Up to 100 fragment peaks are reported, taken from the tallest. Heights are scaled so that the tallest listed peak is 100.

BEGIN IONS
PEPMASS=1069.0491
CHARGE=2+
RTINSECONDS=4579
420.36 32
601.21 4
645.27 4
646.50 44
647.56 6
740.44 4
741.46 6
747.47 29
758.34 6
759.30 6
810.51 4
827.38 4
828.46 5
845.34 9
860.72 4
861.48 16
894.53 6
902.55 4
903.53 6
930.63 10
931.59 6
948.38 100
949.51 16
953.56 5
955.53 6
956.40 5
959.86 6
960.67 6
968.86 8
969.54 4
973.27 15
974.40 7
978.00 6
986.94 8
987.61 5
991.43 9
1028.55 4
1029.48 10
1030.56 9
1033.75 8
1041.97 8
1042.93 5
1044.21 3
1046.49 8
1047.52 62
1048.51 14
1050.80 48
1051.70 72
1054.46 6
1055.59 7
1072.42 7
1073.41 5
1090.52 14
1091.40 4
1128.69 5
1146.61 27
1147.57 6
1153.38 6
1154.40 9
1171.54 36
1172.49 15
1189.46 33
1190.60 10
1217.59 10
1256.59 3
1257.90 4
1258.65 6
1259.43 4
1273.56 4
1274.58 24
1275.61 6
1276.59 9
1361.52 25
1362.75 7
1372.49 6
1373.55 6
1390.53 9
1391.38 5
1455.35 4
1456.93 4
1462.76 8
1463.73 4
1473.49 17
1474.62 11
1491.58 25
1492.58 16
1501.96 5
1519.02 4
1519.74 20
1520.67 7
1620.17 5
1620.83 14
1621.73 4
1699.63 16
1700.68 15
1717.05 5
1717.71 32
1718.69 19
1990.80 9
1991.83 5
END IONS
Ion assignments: {"y4": 420.36, "y6 +PE": 646.50, "y7 +T": 747.47, "y8 +N": 861.48, "y9 +S": 948.38, "y10 +V": 1047.52, "y11 +V": 1146.61, "y12 +A": 1217.59, "y13 +G": 1274.58, "y14 +S": 1361.52, "y15 +T": 1462.76, "y16 +G": 1519.74, "y17 +T": 1620.83, "y20++ +MNA": 968.86, "b11": 991.43, "b12 +V": 1090.52, "b13 +V": 1189.46, "b14 +S": 1276.59, "b15 +N": 1390.53, "b16 +T": 1491.58, "b18 +PE": 1717.71, "y10-H2O": 1029.48, "y11-H2O": 1128.69, "y13-H2O": 1256.59, "b6-NH3": 601.21, "b8-H2O": 758.34, "b9-H2O": 845.34, "b11-H2O": 973.27, "b12-H2O": 1072.42, "b13-H2O": 1171.54, "b14-H2O": 1258.65, "b15-H2O": 1372.49, "b16-H2O": 1473.49, "b18-H2O": 1699.63, "y6 isotope": 647.56, "y9 isotope": 949.51, "y10 isotope": 1048.51, "b12 isotope": 1091.40, "y11 isotope": 1147.57, "b13 isotope": 1190.60, "y13 isotope": 1275.61, "b15 isotope": 1391.38, "b16 isotope": 1492.58, "y16 isotope": 1520.67, "y17 isotope": 1621.73, "b18 isotope": 1718.69}
Ranking:
1. SIMNATGTSGAVVSNTPEPGLK(+6.02), confident, 99%
PTMs: a heavy SILAC label on K22 | Elemental formula: C83[13C]6H151N25O33S | Monoisotopic mass: 2136.0828 Da | Cleavages seen: 14 of 21 | From protein: Phosphopantothenoylcysteine decarboxylase subunit SIS2 (SIS2, P36024) | Taxon: Saccharomyces cerevisiae | Order not shown by the fragments: S1-I2, M3-A5, P17-E18, P19-K22

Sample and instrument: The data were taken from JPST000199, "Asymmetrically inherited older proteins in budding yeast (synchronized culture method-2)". Sample: Saccharomyces cerevisiae. Sample conditions: run type: fraction series; material: mother cells; time: one synchronized cell cycle from virgin G1 cells; fraction: 10. Digestion enzyme: trypsin. Instrument for these spectra: LTQ Orbitrap. The fragment scans are low resolution (about ±0.5 m/z).